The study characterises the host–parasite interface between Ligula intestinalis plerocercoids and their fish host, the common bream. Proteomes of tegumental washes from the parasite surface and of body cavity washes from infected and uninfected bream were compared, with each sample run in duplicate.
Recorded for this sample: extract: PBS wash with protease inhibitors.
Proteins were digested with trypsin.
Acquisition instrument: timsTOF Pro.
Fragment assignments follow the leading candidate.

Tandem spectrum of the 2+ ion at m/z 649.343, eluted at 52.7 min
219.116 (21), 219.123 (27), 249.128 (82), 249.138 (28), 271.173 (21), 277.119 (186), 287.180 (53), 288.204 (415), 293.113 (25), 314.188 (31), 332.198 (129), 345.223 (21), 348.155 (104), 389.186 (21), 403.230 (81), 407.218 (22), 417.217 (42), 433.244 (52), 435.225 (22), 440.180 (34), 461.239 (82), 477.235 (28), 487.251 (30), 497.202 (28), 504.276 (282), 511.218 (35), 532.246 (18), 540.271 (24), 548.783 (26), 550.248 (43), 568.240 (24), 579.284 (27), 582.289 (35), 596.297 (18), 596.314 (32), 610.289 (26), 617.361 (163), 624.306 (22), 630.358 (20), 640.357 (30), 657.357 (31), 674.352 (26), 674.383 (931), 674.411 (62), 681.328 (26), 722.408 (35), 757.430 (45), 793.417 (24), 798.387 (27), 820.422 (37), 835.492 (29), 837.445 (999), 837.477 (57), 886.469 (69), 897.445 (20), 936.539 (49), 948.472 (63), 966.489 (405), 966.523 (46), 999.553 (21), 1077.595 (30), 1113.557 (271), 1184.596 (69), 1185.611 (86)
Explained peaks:
y7: 837.445
y6: 674.383
y2: 288.204
y8: 966.489
y4: 504.276
y9: 1113.557
internal-FE: 277.119
y5: 617.361
b3: 332.198
internal-AFE: 348.155
b4: 461.239
y3: 403.230
y10: 1184.596
y8-H2O: 948.472
a4: 433.244
y7-NH3: 820.422
internal-AFEY: 511.218
internal-FEY: 440.180
y6-NH3: 657.357
b3-H2O: 314.188
y4-NH3: 487.251
internal-FEYG: 497.202
b6: 681.328
internal-EY: 293.113
internal-YGIT: 435.225
b5: 624.306
y2-NH3: 271.173
Candidate peptides:
  IAFEYGITDLR: confident
PTMs: none
Share of listed intensity explained: 78%
Bond coverage: 9 of 10
Order not fixed by the main ion series: L10-R11